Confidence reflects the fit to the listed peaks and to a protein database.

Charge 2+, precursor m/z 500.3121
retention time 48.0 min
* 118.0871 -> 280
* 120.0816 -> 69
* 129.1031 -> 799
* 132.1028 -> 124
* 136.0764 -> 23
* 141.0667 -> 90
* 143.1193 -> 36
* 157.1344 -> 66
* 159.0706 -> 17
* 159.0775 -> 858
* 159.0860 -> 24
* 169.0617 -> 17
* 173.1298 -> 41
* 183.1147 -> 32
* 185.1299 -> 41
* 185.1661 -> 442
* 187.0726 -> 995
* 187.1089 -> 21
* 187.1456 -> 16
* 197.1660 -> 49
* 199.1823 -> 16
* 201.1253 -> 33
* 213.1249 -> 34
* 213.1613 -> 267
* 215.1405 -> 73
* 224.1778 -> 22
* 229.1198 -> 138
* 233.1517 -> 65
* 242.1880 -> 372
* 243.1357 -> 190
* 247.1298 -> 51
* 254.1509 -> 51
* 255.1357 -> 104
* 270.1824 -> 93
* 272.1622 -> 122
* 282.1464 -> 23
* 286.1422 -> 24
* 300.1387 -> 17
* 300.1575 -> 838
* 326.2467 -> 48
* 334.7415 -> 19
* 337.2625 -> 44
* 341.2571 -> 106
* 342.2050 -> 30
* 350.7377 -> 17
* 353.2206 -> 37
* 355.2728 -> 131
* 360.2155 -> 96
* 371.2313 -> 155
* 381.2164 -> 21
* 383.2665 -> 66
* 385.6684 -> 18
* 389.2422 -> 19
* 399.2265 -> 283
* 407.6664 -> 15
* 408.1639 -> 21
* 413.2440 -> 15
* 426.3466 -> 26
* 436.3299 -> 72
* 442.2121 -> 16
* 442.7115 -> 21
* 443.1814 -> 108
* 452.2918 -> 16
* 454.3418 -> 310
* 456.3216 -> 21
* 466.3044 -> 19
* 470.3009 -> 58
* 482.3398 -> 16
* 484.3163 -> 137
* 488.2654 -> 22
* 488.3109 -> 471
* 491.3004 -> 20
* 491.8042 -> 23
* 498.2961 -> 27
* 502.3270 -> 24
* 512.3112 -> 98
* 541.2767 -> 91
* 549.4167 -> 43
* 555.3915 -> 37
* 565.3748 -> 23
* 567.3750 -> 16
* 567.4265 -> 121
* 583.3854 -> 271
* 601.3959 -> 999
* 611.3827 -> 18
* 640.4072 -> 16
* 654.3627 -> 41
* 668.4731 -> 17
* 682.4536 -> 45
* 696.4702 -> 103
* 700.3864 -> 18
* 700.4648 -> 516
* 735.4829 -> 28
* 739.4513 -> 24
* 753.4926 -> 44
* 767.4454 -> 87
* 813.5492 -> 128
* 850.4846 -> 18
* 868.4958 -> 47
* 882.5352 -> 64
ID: DALVIKLEV
Match confidence: firm
Mods: none
Monoisotopic mass: 998.6012 Da
Precursor error: +8.4 ppm
Share of listed intensity explained: 74%
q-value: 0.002
From protein: StAR-related lipid transfer protein 7, mitochondrial (STARD7, Q9NQZ5)
Protein positions: 193-201
Measured neutral mass: 998.610 Da
Ions assigned: y_1 = 118.0871, y_2 = 247.1298, y_3 = 360.2155, y_4 = 488.3109, y_5 = 601.3959, y_6 = 700.4648, y_6++ = 350.7377, y_7 = 813.5492, b_2 = 187.0726, b_3 = 300.1575, b_4 = 399.2265, b_5 = 512.3112, b_6 = 640.4072, b_7 = 753.4926, b_8 = 882.5352, y_2-H2O = 229.1198, y_3-H2O = 342.2050, y_4-H2O = 470.3009, y_5-H2O = 583.3854, y_6-H2O = 682.4536, b_2-H2O = 169.0617, b_3-H2O = 282.1464, b_4-H2O = 381.2164, b_7-H2O = 735.4829, a_2 = 159.0775, a_3 = 272.1622, a_4 = 371.2313, a_5 = 484.3163, internal AL-CO = 157.1344, internal AL = 185.1299, internal LV-CO = 185.1661, internal LV = 213.1613, internal LE-CO = 215.1405, internal IK = 242.1880, internal LE = 243.1357, internal LVI = 326.2467, internal VIK = 341.2571, internal IKL = 355.2728, internal LVIK = 454.3418

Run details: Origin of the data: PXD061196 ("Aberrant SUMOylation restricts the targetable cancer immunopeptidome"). Organism of origin: Homo sapiens. The peptides under study were measured in the absence of a protease digestion step. Fragmentation: HCD; instrument: Q Exactive.